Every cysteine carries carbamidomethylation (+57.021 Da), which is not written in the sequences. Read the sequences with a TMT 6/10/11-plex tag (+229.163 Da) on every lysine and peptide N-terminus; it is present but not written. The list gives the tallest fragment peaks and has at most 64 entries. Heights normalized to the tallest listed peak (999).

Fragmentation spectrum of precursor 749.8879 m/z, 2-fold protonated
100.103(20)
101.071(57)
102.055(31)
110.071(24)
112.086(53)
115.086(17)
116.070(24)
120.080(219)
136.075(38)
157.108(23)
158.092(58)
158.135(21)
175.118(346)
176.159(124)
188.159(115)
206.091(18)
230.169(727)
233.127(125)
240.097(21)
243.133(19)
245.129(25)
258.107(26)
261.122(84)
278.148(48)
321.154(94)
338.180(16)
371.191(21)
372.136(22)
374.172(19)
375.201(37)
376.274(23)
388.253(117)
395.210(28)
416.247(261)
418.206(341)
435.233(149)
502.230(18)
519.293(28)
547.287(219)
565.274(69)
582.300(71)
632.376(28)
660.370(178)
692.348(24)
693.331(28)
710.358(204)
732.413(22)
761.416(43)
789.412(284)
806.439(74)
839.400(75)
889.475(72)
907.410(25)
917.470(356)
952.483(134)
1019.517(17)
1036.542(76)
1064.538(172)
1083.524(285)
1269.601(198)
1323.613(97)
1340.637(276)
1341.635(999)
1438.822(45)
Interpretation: WMLEQFPYR
Chance of being right: 99%
Not ruled out: -
Molecular formula: C69[13C]4H104N15[15N]O16S
Theoretical neutral mass: 1497.7641 Da
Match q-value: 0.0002
Protein: Kazal-like domain-containing protein (NEMVEDRAFT_v1g215469, A7SPL6)
Position in protein: 115-123
Stretches of unproven order: none
Fragment ions: 230.169 is tag ion, 917.470 is b5, 175.118 is y1, 418.206 is y3-NH3, 1083.524 is y8, 789.412 is b4, 416.247 is b1, 120.080 is immonium F, 547.287 is b2, 710.358 is y5, 660.370 is b3, 1064.538 is b6, 435.233 is y3, 952.483 is y7, 233.127 is int. PY-CO, 388.253 is a1, 321.154 is y2-NH3, 261.122 is int. PY, 1036.542 is a6, 839.400 is y6, 889.475 is a5, 582.300 is y4, 565.274 is y4-NH3, 158.092 is y1-NH3, 101.071 is immonium Q, 112.086 is immonium R-NH3, 761.416 is a4, 136.075 is immonium Y, 102.055 is immonium E, 519.293 is a2, 693.331 is y5-NH3, 632.376 is a3, 258.107 is int. EQ, 245.129 is int. ML, 157.108 is y1-H2O, 371.191 is int. LEQ, 240.097 is int. EQ-H2O, 374.172 is int. MLE, 243.133 is int. LE, 502.230 is int. MLEQ, 338.180 is y2

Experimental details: The sample originates from Nematostella vectensis. The sample: material: decellularized mesoglea (extracellular matrix). Protein digestion was performed with trypsin. The spectra were recorded on Q Exactive.